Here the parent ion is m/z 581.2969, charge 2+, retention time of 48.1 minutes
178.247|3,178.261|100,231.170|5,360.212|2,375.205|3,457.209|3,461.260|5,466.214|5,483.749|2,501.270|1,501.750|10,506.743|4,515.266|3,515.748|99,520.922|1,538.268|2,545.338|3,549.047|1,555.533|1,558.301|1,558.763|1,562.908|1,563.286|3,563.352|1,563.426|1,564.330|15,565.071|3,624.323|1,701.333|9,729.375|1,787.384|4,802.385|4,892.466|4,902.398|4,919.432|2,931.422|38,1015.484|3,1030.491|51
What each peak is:
231.17  y2 +VI
360.21  y3 +E
461.26  y4 +T
624.32  y5 +Y
787.38  y6 +Y
375.21  b3 +KVM[+15.9949]
538.27  b4 +Y
701.33  b5 +Y
802.39  b6 +T
931.42  b7 +E
466.21  b7²⁺
1030.49  b8 +V
515.75  b8²⁺
1015.48  y8-H2O
457.21  b7-H2O²⁺
506.74  b8-H2O²⁺
Sequence: KVM[+15.9949]YYTEVI
Posterior probability: 99%
Also possible: none
Elemental formula: C54H84N10O16S
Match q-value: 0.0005
Protein: SEC14-like protein 1 (SEC14L1, Q92503)
Location: 667-675
Species: Homo sapiens
Observed mass: 1160.579 Da

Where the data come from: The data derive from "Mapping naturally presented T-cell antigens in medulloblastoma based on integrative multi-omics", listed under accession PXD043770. The origin of the sample is Homo sapiens. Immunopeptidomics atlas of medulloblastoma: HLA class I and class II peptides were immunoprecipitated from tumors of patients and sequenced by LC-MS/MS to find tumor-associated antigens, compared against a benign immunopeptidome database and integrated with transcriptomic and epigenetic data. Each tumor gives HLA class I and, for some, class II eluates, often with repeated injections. Conditions of this sample: material: brain tumor tissue; clinical group: medulloblastoma; extract: HLA class I immunoprecipitation (W6/32). Which protease was used? None; the peptides were measured undigested. Which instrument and fragmentation? Orbitrap Fusion Lumos and CID.